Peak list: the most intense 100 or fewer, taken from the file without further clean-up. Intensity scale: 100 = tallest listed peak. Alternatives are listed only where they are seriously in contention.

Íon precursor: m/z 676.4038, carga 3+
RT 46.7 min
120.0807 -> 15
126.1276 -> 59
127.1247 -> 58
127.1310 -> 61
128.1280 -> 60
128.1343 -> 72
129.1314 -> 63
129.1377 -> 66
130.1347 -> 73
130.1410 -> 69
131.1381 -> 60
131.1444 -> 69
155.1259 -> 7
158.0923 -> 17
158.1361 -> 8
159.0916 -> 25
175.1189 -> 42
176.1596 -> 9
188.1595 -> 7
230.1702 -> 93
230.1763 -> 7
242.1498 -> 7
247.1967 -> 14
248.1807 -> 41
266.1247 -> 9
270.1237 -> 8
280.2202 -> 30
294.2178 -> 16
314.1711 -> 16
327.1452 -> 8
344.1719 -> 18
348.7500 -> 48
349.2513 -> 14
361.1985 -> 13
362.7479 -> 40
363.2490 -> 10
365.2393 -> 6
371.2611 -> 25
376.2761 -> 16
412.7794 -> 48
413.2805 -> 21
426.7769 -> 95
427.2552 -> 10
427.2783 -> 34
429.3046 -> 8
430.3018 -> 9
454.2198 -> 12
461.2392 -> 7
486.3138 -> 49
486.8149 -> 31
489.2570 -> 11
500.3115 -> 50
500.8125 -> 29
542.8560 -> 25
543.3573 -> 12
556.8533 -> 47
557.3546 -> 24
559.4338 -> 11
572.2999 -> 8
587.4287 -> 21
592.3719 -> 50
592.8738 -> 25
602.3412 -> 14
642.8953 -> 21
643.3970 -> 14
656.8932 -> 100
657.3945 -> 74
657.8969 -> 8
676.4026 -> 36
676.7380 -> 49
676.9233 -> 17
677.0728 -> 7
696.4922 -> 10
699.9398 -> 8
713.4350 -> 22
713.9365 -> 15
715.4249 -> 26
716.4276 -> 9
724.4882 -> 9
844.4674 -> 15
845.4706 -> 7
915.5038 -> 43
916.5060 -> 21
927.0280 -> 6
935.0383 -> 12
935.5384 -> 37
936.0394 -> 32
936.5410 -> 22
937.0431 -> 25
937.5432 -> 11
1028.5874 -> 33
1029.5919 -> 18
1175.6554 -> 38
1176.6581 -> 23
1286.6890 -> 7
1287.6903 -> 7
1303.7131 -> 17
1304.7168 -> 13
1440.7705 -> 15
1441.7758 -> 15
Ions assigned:
120.0807 immonium F
126.1276 reporter ion
127.1247 reporter ion
127.1310 reporter ion
128.1280 reporter ion
128.1343 reporter ion
129.1314 reporter ion
129.1377 reporter ion
130.1347 reporter ion
130.1410 reporter ion
131.1381 reporter ion
131.1444 reporter ion
158.0923 y1-NH3
159.0916 immonium W
175.1189 y1
230.1702 cleaved tag
242.1498 internal LQ
266.1247 internal HQ
294.2178 b1^2
314.1711 internal LAE
344.1719 y2-NH3
361.1985 y2
362.7479 b2^2
363.2490 b2^2 M+1
426.7769 b3^2
427.2552 internal LAEI
427.2783 b3^2 M+1
461.2392 internal FLAE
489.2570 y3
500.3115 b4^2
500.8125 b4^2 M+1
556.8533 b5^2
557.3546 b5^2 M+1
559.4338 a1
587.4287 b1
592.3719 b6^2
592.8738 b6^2 M+1
602.3412 y4
656.8932 b7^2
657.3945 b7^2 M+1
657.8969 b7^2 M+2
676.4026 precursor^3
676.7380 precursor^3 M+1
677.0728 precursor^3 M+2
696.4922 a2
713.4350 b8^2
713.9365 b8^2 M+1
715.4249 y5
716.4276 y5 M+1
724.4882 b2
844.4674 y6
845.4706 y6 M+1
915.5038 y7
916.5060 y7 M+1
1028.5874 y8
1029.5919 y8 M+1
1175.6554 y9
1176.6581 y9 M+1
1286.6890 y10-NH3
1287.6903 y10-NH3 M+1
1303.7131 y10
1304.7168 y10 M+1
1440.7705 y11
1441.7758 y11 M+1
ID: (+229.16)-K(+229.16)HQFLAEILQWR
P(correct): 0.99
Other contenders: none close
Calculated monoisotopic mass: 2026.1882 Da
Error: +0.7 ppm
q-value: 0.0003
From protein: Disco-interacting protein 2 homolog B (Dip2b, A0ABK0M0J6)
Protein positions: 1029-1040
Species: Rattus norvegicus
Order not shown by the fragments: none

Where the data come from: Sample from Rattus norvegicus. Sample conditions: material: whole brain. Proteolytic enzyme: trypsin. Which instrument and fragmentation? Orbitrap Fusion and HCD.